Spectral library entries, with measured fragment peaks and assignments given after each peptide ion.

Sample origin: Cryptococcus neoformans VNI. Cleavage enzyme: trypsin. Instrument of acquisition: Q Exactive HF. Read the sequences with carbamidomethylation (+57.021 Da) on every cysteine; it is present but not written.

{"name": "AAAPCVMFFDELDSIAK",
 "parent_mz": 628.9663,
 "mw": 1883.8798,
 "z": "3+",
 "mz": [53.674, 56.050, 65.641, 66.661, 66.845, 70.066, 72.081, 74.061, 86.097, 102.055, 104.053, 113.690, 115.087, 120.081, 123.585, 129.102, 130.086, 143.081, 147.112, 155.118, 169.097, 186.134, 201.123, 212.305, 212.318, 214.118, 218.150, 220.582, 230.095, 245.076, 245.113, 251.120, 258.091, 263.103, 267.148, 279.116, 295.143, 357.157, 418.267, 488.200, 533.292, 570.269, 646.377, 701.309, 775.415, 848.378, 890.446, 1198.915, 1376.876, 1398.912, 1442.060, 1510.948, 1630.739, 1887.625],
 "y": [3, 7, 3, 2, 2, 23, 22, 3, 50, 7, 18, 3, 9, 100, 3, 5, 4, 21, 6, 3, 6, 3, 4, 63, 10, 9, 3, 3, 3, 7, 63, 4, 7, 7, 5, 4, 3, 10, 7, 5, 14, 10, 9, 8, 4, 3, 5, 3, 3, 3, 3, 3, 3, 3],
 "ann": ["", "", "", "", "", "imm(P)", "imm(V)", "y1^2", "imm(L/I)", "imm(E)", "imm(M)", "", "a2", "imm(F)", "", "y1-H2O", "y1-NH3", "b2", "y1", "", "internal-AP", "", "y2-NH3", "", "", "b3", "y2", "", "internal-PC-CO", "internal-DE", "", "internal-MF-CO", "internal-PC", "internal-FD", "y5^2", "internal-MF", "internal-FF", "internal-PCV", "y4", "internal-PCVM", "y5", "b6", "y6", "b7", "y7", "b8", "y8", "", "", "", "", "", "", ""]}
Match confidence: 99%

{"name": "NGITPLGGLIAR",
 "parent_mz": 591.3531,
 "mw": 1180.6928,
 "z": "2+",
 "mz": [70.066, 72.081, 74.061, 84.045, 84.081, 86.097, 87.056, 88.040, 110.072, 116.071, 120.081, 129.102, 131.118, 136.076, 143.118, 144.077, 147.113, 169.097, 171.113, 172.072, 173.129, 175.119, 183.150, 185.165, 187.144, 197.129, 201.124, 211.144, 212.363, 212.375, 213.160, 215.139, 226.119, 232.111, 240.134, 242.150, 246.156, 249.123, 254.149, 257.161, 260.106, 267.116, 267.145, 268.129, 272.160, 277.118, 285.155, 294.181, 312.191, 331.144, 341.182, 351.165, 358.208, 368.192, 369.176, 386.203, 398.755, 449.279, 529.347, 582.350, 586.367, 699.452, 796.503, 897.549],
 "y": [11, 14, 4, 2, 2, 100, 4, 4, 3, 3, 10, 6, 3, 6, 6, 4, 4, 2, 4, 63, 3, 6, 3, 6, 2, 2, 4, 2, 6, 15, 4, 13, 2, 15, 4, 8, 3, 2, 2, 13, 5, 3, 5, 8, 6, 4, 85, 2, 2, 2, 4, 5, 2, 17, 13, 46, 19, 14, 5, 3, 13, 3, 47, 16],
 "ann": ["imm(P)", "", "imm(T)", "", "", "imm(L/I)", "a1", "", "", "", "", "", "", "", "internal-GI-CO", "a2", "", "", "internal-GI", "b2", "", "y1", "internal-PL-CO", "", "internal-IT-CO", "internal-IT-H2O", "", "internal-PL", "", "", "", "internal-IT", "", "", "", "", "y2", "", "internal-GIT-H2O", "a3", "", "", "b3-H2O", "b3-NH3", "internal-GIT", "", "b3", "internal-ITP-H2O", "internal-ITP", "", "", "", "a4", "b4-H2O", "b4-NH3", "b4", "y8^2", "y9^2", "y5", "prec-H2O^2", "y6", "y7", "y8", "y9"]}
Match confidence: 99%

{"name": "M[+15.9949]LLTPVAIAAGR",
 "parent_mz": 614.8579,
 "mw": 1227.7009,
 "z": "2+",
 "mz": [56.050, 70.066, 72.081, 74.061, 84.045, 86.097, 102.055, 120.048, 120.081, 129.102, 147.112, 148.060, 155.081, 169.133, 173.092, 173.128, 183.076, 185.165, 197.128, 201.087, 201.123, 207.112, 213.160, 213.673, 213.686, 213.693, 215.139, 217.097, 232.140, 233.131, 235.107, 261.126, 282.181, 302.149, 303.176, 310.212, 330.144, 346.214, 349.207, 356.198, 362.173, 374.210, 377.732, 399.165, 411.259, 417.176, 447.262, 457.247, 475.257, 475.792, 487.300, 501.784, 509.782, 512.249, 558.334, 575.784, 582.859, 605.850, 649.316, 657.404, 749.372, 754.455, 855.504, 968.589],
 "y": [13, 7, 7, 6, 3, 32, 4, 3, 30, 8, 5, 5, 3, 11, 7, 3, 4, 6, 6, 6, 3, 4, 4, 11, 8, 2, 8, 3, 3, 82, 3, 80, 6, 3, 3, 7, 3, 7, 4, 3, 6, 100, 8, 9, 12, 4, 3, 20, 38, 2, 5, 5, 4, 3, 10, 3, 6, 7, 7, 3, 4, 74, 20, 4],
 "ann": ["", "imm(P)", "imm(V)", "imm(T)", "", "imm(L/I)", "", "a1", "", "", "", "", "", "", "", "", "", "", "b2-CH4SO", "", "", "", "", "", "", "", "internal-LT", "", "y2", "a2", "", "b2", "", "", "y3", "b3-CH4SO", "", "a3", "", "b3-H2O", "", "b3", "y8^2", "", "b4-CH4SO", "", "a4", "b4-H2O", "b4", "y10-H2O^2", "y5", "", "", "", "y6", "", "prec-CH4SO^2", "prec-H2O^2", "", "y7", "", "y8", "b8", "y10"]}
Match confidence: 99%

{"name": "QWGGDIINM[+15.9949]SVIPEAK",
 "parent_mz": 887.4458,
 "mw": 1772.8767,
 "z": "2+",
 "mz": [54.318, 59.284, 59.708, 78.868, 86.097, 94.750, 124.327, 129.102, 130.065, 147.113, 218.150, 227.103, 230.077, 265.648, 270.124, 283.687, 287.150, 297.134, 298.118, 298.139, 315.145, 372.166, 412.161, 426.234, 444.245, 511.447, 526.203, 527.188, 557.328, 561.270, 612.277, 640.273, 713.775, 743.425, 846.670, 990.115, 1004.503, 1010.962],
 "y": [2, 1, 2, 2, 3, 2, 1, 2, 4, 5, 17, 2, 3, 2, 3, 2, 8, 2, 5, 5, 8, 2, 2, 2, 100, 2, 2, 14, 11, 2, 4, 7, 4, 2, 2, 2, 2, 2],
 "ann": ["", "", "", "", "imm(L/I)", "", "", "y1-H2O", "", "y1", "y2", "internal-PE", "internal-GGD", "", "", "", "a2", "b2-H2O", "b2-NH3", "internal-PEA", "b2", "b3", "b4-NH3", "y4-H2O", "y4", "", "b5-H2O", "b5-NH3", "y5", "", "", "b6-NH3", "", "y7", "", "", "y9", ""]}
Match confidence: 99%